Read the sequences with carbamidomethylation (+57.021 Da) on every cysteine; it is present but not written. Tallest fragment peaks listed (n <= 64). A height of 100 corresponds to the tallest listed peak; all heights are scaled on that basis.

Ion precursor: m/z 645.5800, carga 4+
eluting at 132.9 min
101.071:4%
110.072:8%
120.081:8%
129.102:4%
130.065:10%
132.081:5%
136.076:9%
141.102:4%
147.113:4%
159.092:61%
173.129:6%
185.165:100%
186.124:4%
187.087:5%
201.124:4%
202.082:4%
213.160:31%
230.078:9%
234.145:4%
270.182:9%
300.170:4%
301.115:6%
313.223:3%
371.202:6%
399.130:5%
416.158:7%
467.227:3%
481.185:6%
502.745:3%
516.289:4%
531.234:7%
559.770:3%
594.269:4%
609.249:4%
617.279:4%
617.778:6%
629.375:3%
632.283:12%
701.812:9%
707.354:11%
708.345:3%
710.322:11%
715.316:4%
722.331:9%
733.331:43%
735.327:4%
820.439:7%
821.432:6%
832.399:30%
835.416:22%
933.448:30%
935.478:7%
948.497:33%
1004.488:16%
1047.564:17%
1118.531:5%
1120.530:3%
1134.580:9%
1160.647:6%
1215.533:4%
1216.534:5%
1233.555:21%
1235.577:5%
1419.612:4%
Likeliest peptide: IVGAPMHDLLLWN[Deamidated]NATVTTCHSK
Conf.: 85%
Alternative assignments: other (15%)
Modifications: deamidation on N13
Molecular formula: C113H179N31O34S2
Error: +9.2 ppm
Intensity explained: 75%
From protein: C-1-tetrahydrofolate synthase, cytoplasmic (MTHFD1, P11586)
Protein positions: 176-198
Protein's organism: Homo sapiens
Observed mass: 2578.291 Da
Residues whose order the peaks leave open: I1-V2, A4-L10
Ions assigned:
101.071:4% (?)
110.072:8% (imm(H))
120.081:8% (?)
129.102:4% (y1-H2O)
130.065:10% (?)
132.081:5% (?)
136.076:9% (?)
141.102:4% (?)
147.113:4% (y1)
159.092:61% (imm(W))
173.129:6% (internal TV-CO)
185.165:100% (a2)
186.124:4% (?)
187.087:5% (?)
201.124:4% (internal TV)
202.082:4% (internal N[Deamidated]N-CO)
213.160:31% (b2)
230.078:9% (internal N[Deamidated]N)
234.145:4% (y2)
270.182:9% (b3)
300.170:4% (internal LW)
301.115:6% (internal N[Deamidated]NA)
313.223:3% (?)
371.202:6% (y3)
399.130:5% (?)
416.158:7% (internal WN[Deamidated]N)
467.227:3% (y8(2+))
481.185:6% (internal PMHD)
502.745:3% (y9(2+))
516.289:4% (?)
531.234:7% (y4)
559.770:3% (y10(2+))
594.269:4% (internal PMHDL)
609.249:4% (?)
617.279:4% (y11(2+))
617.778:6% (y11(2+) iso1)
629.375:3% (?)
632.283:12% (y5)
701.812:9% (y12-NH3(2+))
707.354:11% (internal PMHDLL)
708.345:3% (?)
710.322:11% (y12(2+))
715.316:4% (y6-H2O)
722.331:9% (?)
733.331:43% (y6)
735.327:4% (?)
820.439:7% (?)
821.432:6% (?)
832.399:30% (y7)
835.416:22% (?)
933.448:30% (y8)
935.478:7% (?)
948.497:33% (?)
1004.488:16% (y9)
1047.564:17% (b10)
1118.531:5% (y10)
1120.530:3% (?)
1134.580:9% (?)
1160.647:6% (b11)
1215.533:4% (y11-H2O)
1216.534:5% (y11-NH3)
1233.555:21% (y11)
1235.577:5% (?)
1419.612:4% (?)

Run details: Taxonomy: Homo sapiens. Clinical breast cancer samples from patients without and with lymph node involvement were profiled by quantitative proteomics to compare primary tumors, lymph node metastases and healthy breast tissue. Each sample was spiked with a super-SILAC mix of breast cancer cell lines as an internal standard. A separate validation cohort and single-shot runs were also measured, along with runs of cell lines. Recorded for this sample: strain: MCF7; material: cell line. The proteins were cleaved with trypsin. Peptide fragmentation: HCD.